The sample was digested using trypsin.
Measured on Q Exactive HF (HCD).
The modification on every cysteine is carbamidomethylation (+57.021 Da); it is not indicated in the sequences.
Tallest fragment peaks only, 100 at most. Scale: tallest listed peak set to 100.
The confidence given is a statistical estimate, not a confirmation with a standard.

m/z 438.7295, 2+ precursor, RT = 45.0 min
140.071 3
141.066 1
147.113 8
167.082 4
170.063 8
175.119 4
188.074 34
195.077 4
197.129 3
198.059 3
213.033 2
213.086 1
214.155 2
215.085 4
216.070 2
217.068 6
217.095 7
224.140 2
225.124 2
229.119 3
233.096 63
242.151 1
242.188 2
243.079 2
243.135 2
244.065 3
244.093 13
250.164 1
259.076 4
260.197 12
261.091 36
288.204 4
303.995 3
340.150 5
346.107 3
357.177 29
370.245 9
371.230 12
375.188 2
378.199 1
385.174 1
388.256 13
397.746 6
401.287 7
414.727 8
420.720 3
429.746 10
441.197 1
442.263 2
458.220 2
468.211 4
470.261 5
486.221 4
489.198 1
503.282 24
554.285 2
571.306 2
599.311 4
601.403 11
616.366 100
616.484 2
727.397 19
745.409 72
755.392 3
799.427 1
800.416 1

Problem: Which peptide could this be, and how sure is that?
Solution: MELDQLK
Estimated probability: 0.99

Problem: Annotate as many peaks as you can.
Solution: 147.113: y1, 260.197: y2, 388.256: y3, 503.282: y4, 616.366: y5, 745.409: y6, 261.091: b2, 489.198: b4, 242.188: y2-H2O, 370.245: y3-H2O, 371.230: y3-NH3, 727.397: y6-H2O, 243.079: b2-H2O, 233.096: a2, 214.155: int QL-CO, 225.124: int EL-H2O, 229.119: int LD, 242.151: int QL, 243.135: int EL, 244.093: int DQ, 357.177: int LDQ, 470.261: int LDQL, 486.221: int ELDQ

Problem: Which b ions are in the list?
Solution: b2 and b4.

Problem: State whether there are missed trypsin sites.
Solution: Zero missed sites.